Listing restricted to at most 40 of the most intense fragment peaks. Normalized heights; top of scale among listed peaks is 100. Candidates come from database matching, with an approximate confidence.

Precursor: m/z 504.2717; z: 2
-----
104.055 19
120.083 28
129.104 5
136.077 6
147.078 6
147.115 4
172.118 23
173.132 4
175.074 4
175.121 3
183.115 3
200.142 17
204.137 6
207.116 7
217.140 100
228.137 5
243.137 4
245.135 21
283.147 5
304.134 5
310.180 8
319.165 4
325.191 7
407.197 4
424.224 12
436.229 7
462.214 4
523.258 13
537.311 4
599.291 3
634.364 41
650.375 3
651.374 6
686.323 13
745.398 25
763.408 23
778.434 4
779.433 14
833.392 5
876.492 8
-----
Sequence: MIEPLNYK
Assignment confidence: 99%
Modified residues: none
Calculated monoisotopic mass: 1006.5158 Da
Explained intensity: 65%
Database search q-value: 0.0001
Measured neutral mass: 1006.529 Da
Stretches of unproven order: none
Ions assigned: 104.055 is immonium M, 129.104 is y1-H2O, 136.077 is immonium Y, 147.115 is y1, 200.142 is internal-LN-CO, 217.140 is a2, 228.137 is internal-LN, 243.137 is internal-IE, 245.135 is b2, 310.180 is y2, 325.191 is internal-PLN, 407.197 is y3-NH3, 424.224 is y3, 537.311 is y4, 634.364 is y5, 745.398 is y6-H2O, 763.408 is y6, 876.492 is y7
Probably mixed in: SSFYGFDGK [z=2] - 175.074 is b2, 204.137 is y2, 319.165 is y3, 523.258 is y5, 686.323 is y6, 833.392 is y7

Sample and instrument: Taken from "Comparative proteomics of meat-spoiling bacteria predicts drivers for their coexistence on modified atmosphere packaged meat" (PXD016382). Sample details: material: bacterial cells; medium: meat simulation medium; time: exponential growth phase. Protein cleavage by trypsin. Instrument: Q Exactive HF-X (fragmentation by HCD).